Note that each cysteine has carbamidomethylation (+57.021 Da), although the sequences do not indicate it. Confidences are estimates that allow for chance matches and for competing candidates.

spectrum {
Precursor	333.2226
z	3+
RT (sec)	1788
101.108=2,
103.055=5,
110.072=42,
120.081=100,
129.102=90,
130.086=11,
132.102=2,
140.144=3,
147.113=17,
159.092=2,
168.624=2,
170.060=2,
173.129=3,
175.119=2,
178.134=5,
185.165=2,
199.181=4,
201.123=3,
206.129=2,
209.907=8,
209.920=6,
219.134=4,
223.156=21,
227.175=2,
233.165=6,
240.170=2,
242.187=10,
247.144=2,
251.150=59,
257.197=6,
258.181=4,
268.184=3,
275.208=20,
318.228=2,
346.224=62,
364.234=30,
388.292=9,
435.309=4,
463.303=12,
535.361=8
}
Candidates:
* HLLVFLKK, 99%
Theoretical neutral mass: 996.6484 Da; Precursor error: -2.5 ppm; Backbone bonds with an ion: 6 of 7; Residues whose order the peaks leave open: H1-L2
What each peak is:
  101.108 imm(K)
  110.072 imm(H)
  120.081 imm(F)
  129.102 y1-H2O+
  130.086 y1-NH3+
  147.113 y1+
  199.181 internal-LL-CO
  223.156 a2+
  227.175 internal-LL
  242.187 internal-LK
  247.144 internal-VF
  251.150 b2+
  257.197 y2-H2O+
  258.181 y2-NH3+
  268.184 y4++
  275.208 y2+
  346.224 b3-H2O+
  364.234 b3+
  388.292 y3+
  435.309 a4+
  463.303 b4+
  535.361 y4+

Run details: The sample comes from Macrostomum lignano. Sample conditions: strain: DV1. enzyme=trypsin. Instrument = Q Exactive; fragmentation = HCD.